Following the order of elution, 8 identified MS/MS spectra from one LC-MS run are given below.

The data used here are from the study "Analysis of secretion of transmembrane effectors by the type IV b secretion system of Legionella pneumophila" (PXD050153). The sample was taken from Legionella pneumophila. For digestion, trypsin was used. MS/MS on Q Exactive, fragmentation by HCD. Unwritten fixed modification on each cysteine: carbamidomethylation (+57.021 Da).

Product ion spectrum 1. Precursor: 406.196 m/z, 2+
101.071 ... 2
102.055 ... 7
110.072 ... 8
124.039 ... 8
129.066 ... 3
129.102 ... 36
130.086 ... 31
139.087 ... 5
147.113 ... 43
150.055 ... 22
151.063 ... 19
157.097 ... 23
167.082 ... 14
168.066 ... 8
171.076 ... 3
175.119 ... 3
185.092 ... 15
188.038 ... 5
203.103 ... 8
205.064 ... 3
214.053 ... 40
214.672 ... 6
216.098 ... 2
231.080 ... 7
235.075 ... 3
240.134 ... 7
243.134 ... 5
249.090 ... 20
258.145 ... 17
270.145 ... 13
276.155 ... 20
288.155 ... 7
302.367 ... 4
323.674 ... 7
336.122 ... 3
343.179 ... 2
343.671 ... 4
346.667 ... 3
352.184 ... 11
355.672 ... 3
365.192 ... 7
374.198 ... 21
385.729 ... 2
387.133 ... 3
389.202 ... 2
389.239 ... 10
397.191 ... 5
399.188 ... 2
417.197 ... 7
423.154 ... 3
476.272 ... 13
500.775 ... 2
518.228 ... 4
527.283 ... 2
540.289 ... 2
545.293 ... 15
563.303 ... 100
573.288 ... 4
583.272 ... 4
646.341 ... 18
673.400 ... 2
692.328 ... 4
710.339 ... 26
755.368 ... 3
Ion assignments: 147.113 = y1 | 276.155 = y2 | 389.239 = y3 | 476.272 = y4 | 563.303 = y5 | 710.339 = y6 | 355.672 = y6++ | 249.090 = b2 | 336.122 = b3 | 423.154 = b4 | 129.102 = y1-H2O | 130.086 = y1-NH3 | 258.145 = y2-H2O | 545.293 = y5-H2O | 646.341 = y6-CH4SO | 692.328 = y6-H2O | 323.674 = y6-CH4SO++ | 346.667 = y6-H2O++ | 185.092 = b2-CH4SO | 231.080 = b2-H2O | 518.228 = b5-H2O | 374.198 = p-CH4SO++ | 397.191 = p-H2O++ | 235.075 = int(M[+15.9949]S) | 243.134 = int(LE) | 270.145 = int(SSL-H2O) | 288.155 = int(SSL) | 417.197 = int(SSLE) | 102.055 = Imm-E
Candidate sequences:
#1 TM[+15.9949]SSLEK - almost certain
Modified residues: oxidation on M2
Bonds covered: 6 of 6
Organism: Legionella pneumophila

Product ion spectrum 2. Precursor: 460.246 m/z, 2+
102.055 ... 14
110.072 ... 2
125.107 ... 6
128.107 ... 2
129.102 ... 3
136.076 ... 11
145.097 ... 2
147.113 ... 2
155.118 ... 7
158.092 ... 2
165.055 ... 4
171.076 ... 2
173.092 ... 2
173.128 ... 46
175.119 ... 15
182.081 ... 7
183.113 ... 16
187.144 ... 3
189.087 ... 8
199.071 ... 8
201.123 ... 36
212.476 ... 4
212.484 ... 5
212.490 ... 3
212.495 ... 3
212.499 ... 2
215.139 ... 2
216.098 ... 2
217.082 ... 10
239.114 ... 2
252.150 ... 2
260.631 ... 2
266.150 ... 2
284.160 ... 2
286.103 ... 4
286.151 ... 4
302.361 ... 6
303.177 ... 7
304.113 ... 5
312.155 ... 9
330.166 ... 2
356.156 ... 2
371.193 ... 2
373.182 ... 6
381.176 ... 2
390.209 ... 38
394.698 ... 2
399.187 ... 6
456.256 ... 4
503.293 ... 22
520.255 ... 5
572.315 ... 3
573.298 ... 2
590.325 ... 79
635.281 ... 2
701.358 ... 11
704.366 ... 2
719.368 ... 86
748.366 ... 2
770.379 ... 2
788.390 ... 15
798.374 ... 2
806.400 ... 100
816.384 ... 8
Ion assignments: 175.119 = y1 | 303.177 = y2 | 390.209 = y3 | 503.293 = y4 | 252.150 = y4++ | 590.325 = y5 | 719.368 = y6 | 806.400 = y7 | 201.123 = b2 | 330.166 = b3 | 158.092 = y1-NH3 | 286.151 = y2-NH3 | 373.182 = y3-NH3 | 572.315 = y5-H2O | 573.298 = y5-NH3 | 701.358 = y6-H2O | 788.390 = y7-H2O | 394.698 = y7-H2O++ | 183.113 = b2-H2O | 312.155 = b3-H2O | 399.187 = b4-H2O | 173.128 = a2 | 189.087 = int(SE-CO) | 199.071 = int(SE-H2O) | 216.098 = int(SQ) | 217.082 = int(SE) | 286.103 = int(SES-H2O) | 304.113 = int(SES) | 102.055 = Imm-E
Candidate sequences:
#1 LSESLSQR - almost certain
Modified residues: none
Bonds covered: 7 of 7
Organism: Legionella pneumophila

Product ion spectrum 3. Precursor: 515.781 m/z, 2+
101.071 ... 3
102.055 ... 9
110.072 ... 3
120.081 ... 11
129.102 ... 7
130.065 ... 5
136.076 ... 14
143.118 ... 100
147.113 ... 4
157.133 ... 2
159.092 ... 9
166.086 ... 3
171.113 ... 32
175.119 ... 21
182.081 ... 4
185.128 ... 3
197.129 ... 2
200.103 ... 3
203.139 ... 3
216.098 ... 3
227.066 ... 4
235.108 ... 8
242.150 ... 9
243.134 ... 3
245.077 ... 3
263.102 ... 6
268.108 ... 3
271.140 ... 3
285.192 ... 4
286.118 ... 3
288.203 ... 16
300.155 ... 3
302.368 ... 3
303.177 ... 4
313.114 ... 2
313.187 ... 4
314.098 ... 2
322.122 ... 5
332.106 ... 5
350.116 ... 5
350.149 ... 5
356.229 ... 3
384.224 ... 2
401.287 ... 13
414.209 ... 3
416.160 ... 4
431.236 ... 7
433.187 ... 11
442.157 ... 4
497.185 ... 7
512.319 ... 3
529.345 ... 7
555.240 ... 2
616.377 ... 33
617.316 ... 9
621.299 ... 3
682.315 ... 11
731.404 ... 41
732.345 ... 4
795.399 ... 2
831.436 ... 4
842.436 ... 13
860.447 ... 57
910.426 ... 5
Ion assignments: 175.119 = y1 | 288.203 = y2 | 401.287 = y3 | 529.345 = y4 | 616.377 = y5 | 731.404 = y6 | 860.447 = y7 | 171.113 = b2 | 300.155 = b3 | 512.319 = y4-NH3 | 842.436 = y7-H2O | 143.118 = a2 | 216.098 = int(SQ) | 227.066 = int(ED-H2O) | 242.150 = int(QL) | 243.134 = int(LE) | 245.077 = int(ED) | 314.098 = int(EDS-H2O) | 332.106 = int(EDS) | 101.071 = Imm-Q | 102.055 = Imm-E
Candidate sequences:
#1 GLEDSQLLR - almost certain
Modified residues: none
Bonds covered: 7 of 8

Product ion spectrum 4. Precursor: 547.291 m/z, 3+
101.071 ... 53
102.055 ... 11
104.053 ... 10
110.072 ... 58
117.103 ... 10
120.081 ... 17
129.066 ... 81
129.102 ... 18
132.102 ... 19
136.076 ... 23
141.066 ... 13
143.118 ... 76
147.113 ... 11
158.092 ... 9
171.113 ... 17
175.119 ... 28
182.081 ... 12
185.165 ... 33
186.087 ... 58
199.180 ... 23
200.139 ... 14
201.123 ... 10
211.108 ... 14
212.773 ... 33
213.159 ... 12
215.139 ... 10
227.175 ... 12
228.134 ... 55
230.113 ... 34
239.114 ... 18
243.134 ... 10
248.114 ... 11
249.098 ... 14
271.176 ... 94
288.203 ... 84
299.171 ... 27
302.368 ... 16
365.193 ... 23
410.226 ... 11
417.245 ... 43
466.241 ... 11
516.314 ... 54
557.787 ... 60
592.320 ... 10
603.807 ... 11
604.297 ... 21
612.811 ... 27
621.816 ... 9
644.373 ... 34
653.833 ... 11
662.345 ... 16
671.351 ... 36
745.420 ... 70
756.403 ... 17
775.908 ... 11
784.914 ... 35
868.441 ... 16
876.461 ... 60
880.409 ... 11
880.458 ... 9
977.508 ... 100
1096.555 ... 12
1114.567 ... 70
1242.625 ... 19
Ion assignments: 175.119 = y1 | 288.203 = y2 | 417.245 = y3 | 516.314 = y4 | 644.373 = y5 | 745.420 = y6 | 876.461 = y7 | 977.508 = y8 | 1114.567 = y9 | 557.787 = y9++ | 1242.625 = y10 | 621.816 = y10++ | 671.351 = y11++ | 756.403 = y13++ | 784.914 = y14++ | 129.066 = b2 | 186.087 = b3 | 299.171 = b4 | 271.176 = y2-NH3 | 1096.555 = y9-H2O | 612.811 = y10-H2O++ | 662.345 = y11-H2O++ | 775.908 = y14-H2O++ | 101.071 = a2 | 158.092 = a3 | 143.118 = int(GI-CO) | 171.113 = int(GI) | 185.165 = int(IV-CO) | 200.139 = int(VQ-CO) | 213.159 = int(IV) | 215.139 = int(EI-CO) | 228.134 = int(VQ) | 230.113 = int(TQ) | 239.114 = int(HT) | 243.134 = int(EI) | 365.193 = int(VQH) | 466.241 = int(VQHT) | 102.055 = Imm-E | 104.053 = Imm-M | 110.072 = Imm-H
Candidate sequences:
#1 AGGIVQHTMTQVEIR - almost certain
Modified residues: none
Bonds covered: 14 of 14
Organism: Legionella pneumophila

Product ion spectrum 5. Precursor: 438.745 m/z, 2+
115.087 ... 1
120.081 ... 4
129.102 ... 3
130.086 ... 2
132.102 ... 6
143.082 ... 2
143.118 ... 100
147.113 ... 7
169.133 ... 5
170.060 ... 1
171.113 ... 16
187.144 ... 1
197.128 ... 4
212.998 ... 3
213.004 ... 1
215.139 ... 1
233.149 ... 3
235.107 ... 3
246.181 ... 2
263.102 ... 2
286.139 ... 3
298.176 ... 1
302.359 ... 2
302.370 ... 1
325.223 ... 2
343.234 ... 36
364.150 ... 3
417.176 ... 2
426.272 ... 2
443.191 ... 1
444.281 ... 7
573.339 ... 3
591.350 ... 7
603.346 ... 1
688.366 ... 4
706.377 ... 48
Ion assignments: 147.113 = y1 | 246.181 = y2 | 343.234 = y3 | 444.281 = y4 | 591.350 = y5 | 706.377 = y6 | 171.113 = b2 | 286.139 = b3 | 129.102 = y1-H2O | 130.086 = y1-NH3 | 325.223 = y3-H2O | 426.272 = y4-H2O | 573.339 = y5-H2O | 688.366 = y6-H2O | 143.118 = a2 | 169.133 = int(PV-CO) | 197.128 = int(PV) | 235.107 = int(DF-CO) | 263.102 = int(DF) | 298.176 = int(TPV) | 364.150 = int(DFT) | 120.081 = Imm-F
Candidate sequences:
#1 GIDFTPVK - almost certain
Modified residues: none
Bonds covered: 6 of 7

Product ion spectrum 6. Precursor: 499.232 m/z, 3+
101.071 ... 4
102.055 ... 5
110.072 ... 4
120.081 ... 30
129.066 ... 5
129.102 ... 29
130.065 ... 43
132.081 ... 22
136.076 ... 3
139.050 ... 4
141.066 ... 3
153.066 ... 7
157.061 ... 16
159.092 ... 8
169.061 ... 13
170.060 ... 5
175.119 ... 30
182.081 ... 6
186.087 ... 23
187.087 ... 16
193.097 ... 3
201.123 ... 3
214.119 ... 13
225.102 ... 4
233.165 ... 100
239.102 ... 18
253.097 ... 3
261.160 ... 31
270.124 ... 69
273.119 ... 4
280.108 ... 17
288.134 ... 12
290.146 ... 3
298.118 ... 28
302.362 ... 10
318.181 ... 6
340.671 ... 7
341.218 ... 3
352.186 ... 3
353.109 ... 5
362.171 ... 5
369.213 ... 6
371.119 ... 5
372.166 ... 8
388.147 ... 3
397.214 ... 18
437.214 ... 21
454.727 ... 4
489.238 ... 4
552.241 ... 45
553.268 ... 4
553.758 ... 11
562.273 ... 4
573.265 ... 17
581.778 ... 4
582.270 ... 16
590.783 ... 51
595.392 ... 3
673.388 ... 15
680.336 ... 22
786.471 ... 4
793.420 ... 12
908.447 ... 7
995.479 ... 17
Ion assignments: 175.119 = y1 | 290.146 = y2 | 437.214 = y3 | 552.241 = y4 | 680.336 = y5 | 340.671 = y5++ | 793.420 = y6 | 397.214 = y6++ | 908.447 = y7 | 454.727 = y7++ | 995.479 = y8 | 562.273 = y9++ | 590.783 = y10++ | 273.119 = y2-NH3 | 489.238 = y8-H2O++ | 553.268 = y9-H2O++ | 553.758 = y9-NH3++ | 581.778 = y10-H2O++ | 582.270 = y10-NH3++ | 298.118 = b2-H2O | 102.055 = a1 | 288.134 = a2 | 372.166 = int(WGQ) | 388.147 = int(GQSD) | 101.071 = Imm-Q | 120.081 = Imm-F | 159.092 = Imm-W
Candidate sequences:
#1 EWGQSDLKDFDR - almost certain
Modified residues: none
Bonds covered: 10 of 11

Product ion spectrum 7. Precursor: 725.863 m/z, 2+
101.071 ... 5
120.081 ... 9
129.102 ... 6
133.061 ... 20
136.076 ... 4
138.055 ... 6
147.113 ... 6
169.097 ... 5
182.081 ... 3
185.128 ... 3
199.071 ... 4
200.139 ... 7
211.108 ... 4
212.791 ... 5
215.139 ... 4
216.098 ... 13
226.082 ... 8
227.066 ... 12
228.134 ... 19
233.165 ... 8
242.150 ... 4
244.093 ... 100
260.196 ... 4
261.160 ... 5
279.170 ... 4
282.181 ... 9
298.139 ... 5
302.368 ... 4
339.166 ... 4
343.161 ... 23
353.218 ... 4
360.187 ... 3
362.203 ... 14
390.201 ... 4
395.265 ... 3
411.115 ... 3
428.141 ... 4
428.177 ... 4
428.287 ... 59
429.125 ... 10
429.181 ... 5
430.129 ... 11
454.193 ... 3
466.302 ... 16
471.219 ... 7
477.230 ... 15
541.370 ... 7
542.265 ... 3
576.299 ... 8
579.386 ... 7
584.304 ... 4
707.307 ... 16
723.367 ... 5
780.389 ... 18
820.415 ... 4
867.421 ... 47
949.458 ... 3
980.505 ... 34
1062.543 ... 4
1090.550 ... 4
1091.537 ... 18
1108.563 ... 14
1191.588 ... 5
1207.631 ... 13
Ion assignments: 147.113 = y1 | 362.203 = y3 | 477.230 = y4 | 576.299 = y5 | 723.367 = y6 | 780.389 = y7 | 867.421 = y8 | 980.505 = y9 | 1108.563 = y10 | 1207.631 = y11 | 244.093 = b2 | 343.161 = b3 | 471.219 = b4 | 584.304 = b5 | 129.102 = y1-H2O | 1090.550 = y10-H2O | 1091.537 = y10-NH3 | 226.082 = b2-H2O | 227.066 = b2-NH3 | 454.193 = b4-NH3 | 216.098 = a2 | 200.139 = int(QV-CO) | 228.134 = int(QV) | 242.150 = int(QL) | 101.071 = Imm-Q | 120.081 = Imm-F
Candidate sequences:
#1 DQVQLSGFVDSQK - almost certain
Modified residues: none
Bonds covered: 10 of 12
Organism: Legionella pneumophila

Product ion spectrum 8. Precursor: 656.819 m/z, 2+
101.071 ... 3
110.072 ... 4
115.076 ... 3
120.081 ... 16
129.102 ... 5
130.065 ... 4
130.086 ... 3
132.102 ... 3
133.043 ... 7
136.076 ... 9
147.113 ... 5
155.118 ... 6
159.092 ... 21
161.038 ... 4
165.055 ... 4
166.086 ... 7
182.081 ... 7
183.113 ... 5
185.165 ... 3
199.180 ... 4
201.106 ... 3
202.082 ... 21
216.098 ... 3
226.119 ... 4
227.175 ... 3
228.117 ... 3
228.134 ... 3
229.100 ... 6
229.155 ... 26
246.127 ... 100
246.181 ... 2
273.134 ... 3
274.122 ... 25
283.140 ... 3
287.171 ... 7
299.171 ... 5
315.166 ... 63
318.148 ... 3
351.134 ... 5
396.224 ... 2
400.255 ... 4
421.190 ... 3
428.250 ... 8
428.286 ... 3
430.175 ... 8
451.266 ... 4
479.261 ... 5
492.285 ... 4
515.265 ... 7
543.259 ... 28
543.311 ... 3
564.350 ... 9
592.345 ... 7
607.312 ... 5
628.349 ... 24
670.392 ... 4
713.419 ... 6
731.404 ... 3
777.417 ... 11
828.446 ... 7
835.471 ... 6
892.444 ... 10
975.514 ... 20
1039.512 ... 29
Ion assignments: 147.113 = y1 | 246.181 = y2 | 492.285 = y4 | 607.312 = y5 | 777.417 = y7 | 892.444 = y8 | 1039.512 = y9 | 274.122 = b2 | 421.190 = b3 | 129.102 = y1-H2O | 130.086 = y1-NH3 | 229.155 = y2-NH3 | 428.286 = y4-CH4SO | 543.311 = y5-CH4SO | 713.419 = y7-CH4SO | 828.446 = y8-CH4SO | 975.514 = y9-CH4SO | 133.043 = a1 | 246.127 = a2 | 120.081 = Imm-F
Candidate sequences:
#1 CIFDGIDM[+15.9949]VVK - almost certain
Modified residues: oxidation on M8
Bonds covered: 7 of 10